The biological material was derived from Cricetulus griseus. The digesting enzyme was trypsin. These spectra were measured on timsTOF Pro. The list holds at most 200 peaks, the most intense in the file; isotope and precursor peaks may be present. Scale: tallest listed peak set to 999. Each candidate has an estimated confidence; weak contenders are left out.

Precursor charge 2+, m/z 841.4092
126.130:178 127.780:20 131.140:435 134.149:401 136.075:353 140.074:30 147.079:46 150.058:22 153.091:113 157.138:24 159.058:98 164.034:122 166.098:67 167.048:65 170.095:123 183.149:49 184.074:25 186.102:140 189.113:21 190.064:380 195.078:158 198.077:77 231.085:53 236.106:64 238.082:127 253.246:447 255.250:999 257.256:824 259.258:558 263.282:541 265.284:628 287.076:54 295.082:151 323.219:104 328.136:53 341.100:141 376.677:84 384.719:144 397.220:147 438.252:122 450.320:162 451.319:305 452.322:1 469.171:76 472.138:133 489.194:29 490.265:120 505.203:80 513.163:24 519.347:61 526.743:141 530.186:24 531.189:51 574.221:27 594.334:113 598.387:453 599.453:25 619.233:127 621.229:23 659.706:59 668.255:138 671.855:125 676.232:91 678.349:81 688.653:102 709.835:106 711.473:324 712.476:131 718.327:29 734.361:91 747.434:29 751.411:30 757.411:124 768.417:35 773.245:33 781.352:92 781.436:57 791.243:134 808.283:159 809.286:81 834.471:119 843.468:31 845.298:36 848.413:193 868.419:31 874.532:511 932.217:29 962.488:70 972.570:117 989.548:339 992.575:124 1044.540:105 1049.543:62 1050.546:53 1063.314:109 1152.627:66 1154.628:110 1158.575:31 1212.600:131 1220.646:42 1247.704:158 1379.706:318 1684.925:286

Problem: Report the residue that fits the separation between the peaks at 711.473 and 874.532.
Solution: Peak-to-peak difference 163.059; matches tyrosine (Y), residue mass 163.063.

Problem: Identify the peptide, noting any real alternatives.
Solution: [+42.0106]-M[+15.9949]NPEYDYLFK[+304.2071] 95%

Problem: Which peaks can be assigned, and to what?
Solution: 874.53 y4, 598.39 y2, 131.14 reporter ion, 134.15 reporter ion, 136.08 imm Y, 989.55 y5, 711.47 y3, 451.32 y1, 126.13 reporter ion, 808.28 b6, 791.24 b6-NH3, 712.48 y3 iso1, 676.23 b5-NH3, 809.29 b6 iso1, 1152.63 y6, 530.19 b4, 513.16 b4-NH3, 452.32 y1 iso1